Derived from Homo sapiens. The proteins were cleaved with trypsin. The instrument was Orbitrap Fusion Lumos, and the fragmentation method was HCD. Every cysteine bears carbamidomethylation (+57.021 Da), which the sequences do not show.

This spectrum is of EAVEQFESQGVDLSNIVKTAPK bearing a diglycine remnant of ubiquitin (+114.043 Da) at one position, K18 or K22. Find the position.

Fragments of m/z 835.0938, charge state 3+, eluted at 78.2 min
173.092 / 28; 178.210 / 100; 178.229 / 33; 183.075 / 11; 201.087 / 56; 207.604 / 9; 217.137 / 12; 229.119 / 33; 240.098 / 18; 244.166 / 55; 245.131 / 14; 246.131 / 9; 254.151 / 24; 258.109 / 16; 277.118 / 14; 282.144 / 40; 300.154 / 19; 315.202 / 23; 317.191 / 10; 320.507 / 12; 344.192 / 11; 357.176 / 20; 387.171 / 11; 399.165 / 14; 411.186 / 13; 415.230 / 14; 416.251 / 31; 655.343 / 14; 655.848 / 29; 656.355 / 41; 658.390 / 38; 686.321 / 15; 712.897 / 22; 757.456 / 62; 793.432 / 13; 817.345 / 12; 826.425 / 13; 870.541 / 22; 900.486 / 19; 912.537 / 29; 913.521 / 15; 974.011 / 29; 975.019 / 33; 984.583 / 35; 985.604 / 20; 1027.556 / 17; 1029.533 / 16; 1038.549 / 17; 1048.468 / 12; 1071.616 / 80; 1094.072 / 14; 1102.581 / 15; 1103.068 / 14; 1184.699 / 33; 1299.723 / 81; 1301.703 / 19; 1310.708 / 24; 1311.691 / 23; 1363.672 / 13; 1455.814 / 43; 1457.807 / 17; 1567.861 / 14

The peptide is EAVEQFESQGVDLSNIVK[GG]TAPK; the site is K18. Ion(s) y2 at 244.166, y3 at 315.202 and y4 at 416.251: match for K18, no match for K22.

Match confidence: very high
What each peak is:
173.09,a2
183.08,b2-H2O
201.09,b2
229.12,internal VE
240.10,internal EQ-H2O
244.17,y2
258.11,internal EQ
277.12,internal FE
282.14,b3-H2O
300.15,b3
315.20,y3
344.19,internal K[GG]T
357.18,internal VEQ
411.19,b4-H2O
415.23,internal K[GG]TA
416.25,y4
658.39,y5
686.32,b6-H2O
757.46,y6
870.54,y7
900.49,y16^2+
974.01,y17^2+
984.58,y8
1029.53,y18-NH3^2+
1048.47,b9
1071.62,y9
1184.70,y10
1299.72,y11
1455.81,y13